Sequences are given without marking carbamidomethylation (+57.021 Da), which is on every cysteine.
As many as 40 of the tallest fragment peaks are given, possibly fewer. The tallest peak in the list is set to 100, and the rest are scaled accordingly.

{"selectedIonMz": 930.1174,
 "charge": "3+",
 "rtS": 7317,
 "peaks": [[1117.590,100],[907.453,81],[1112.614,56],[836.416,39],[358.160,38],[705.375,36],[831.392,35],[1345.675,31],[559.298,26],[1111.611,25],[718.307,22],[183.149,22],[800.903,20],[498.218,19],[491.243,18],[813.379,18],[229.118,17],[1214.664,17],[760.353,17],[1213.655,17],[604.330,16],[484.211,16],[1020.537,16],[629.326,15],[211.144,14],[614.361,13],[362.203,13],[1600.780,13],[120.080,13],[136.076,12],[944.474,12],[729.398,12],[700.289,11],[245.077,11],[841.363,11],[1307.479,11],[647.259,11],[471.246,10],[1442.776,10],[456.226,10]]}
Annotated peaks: y3 +NTK 362.203 | y4 +E 491.243 | y5 +L 604.330 | y6 +T 705.375 | y7 +M 836.416 | y8 +A 907.453 | y9 +I 1020.537 | y10 +P 1117.590 | y10++ 559.298 | y13 +GGN 1345.675 | y16++ +PSA 800.903 | b2 +ID 229.118 | b3 +E 358.160 | b4 +L 471.246 | b7 +SAM 760.353 | b8 +A 831.392 | b9 +I 944.474 | b8-H2O 813.379 | internal PI-CO 183.149 | internal PI 211.144 | internal DE 245.077 | internal PSAGGN 484.211
Potential peptides: {"IDELSAMAIEDPSAGGNPIAMTLENTK": 0.99}
PTMs: none
Molecular formula: C117H194N30O44S2
Error: -0.1 ppm
Cleavages seen: 16 of 26
Stretches of unproven order: I1-D2, S5-M7, E10-D11, P12-A14, G15-N17, N25-K27

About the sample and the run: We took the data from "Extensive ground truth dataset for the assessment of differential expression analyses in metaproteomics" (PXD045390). Digestion protease: trypsin. Note that the data were acquired on Orbitrap Exploris 480 with HCD fragmentation.